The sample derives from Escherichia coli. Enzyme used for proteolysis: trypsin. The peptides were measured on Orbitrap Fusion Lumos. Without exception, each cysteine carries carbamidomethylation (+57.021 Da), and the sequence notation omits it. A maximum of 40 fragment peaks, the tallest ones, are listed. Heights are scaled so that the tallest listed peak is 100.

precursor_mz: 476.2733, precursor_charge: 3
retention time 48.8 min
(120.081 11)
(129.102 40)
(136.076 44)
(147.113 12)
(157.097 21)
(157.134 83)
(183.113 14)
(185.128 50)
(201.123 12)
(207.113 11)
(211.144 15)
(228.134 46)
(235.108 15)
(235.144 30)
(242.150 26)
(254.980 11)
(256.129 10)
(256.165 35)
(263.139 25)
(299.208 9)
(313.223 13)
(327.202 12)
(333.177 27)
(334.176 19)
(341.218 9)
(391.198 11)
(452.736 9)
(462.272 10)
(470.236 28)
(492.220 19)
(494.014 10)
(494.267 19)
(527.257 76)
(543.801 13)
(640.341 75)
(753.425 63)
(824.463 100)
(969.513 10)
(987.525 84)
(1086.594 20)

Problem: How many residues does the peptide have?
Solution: 14 residues long.

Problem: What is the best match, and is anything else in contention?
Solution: LAGVVYALIGHGEK
Reliability: 99%
Runners-up: none close

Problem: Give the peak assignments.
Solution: 147.113 is y1; 333.177 is y3; 470.236 is y4; 527.257 is y5; 640.341 is y6; 753.425 is y7; 824.463 is y8; 987.525 is y9; 494.267 is y9++; 1086.594 is y10; 543.801 is y10++; 185.128 is b2; 242.150 is b3; 341.218 is b4; 129.102 is y1-H2O; 969.513 is y9-H2O; 157.134 is a2; 313.223 is a4; 157.097 is int(GV); 207.113 is int(YA-CO); 228.134 is int(AGV); 235.108 is int(YA); 235.144 is int(VY-CO); 256.165 is int(GVV); 263.139 is int(VY); 327.202 is int(AGVV); 334.176 is int(VYA); 136.076 is imm. Y

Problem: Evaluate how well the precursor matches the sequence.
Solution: The error is 0.0 ppm relative to the theoretical m/z of 476.2733.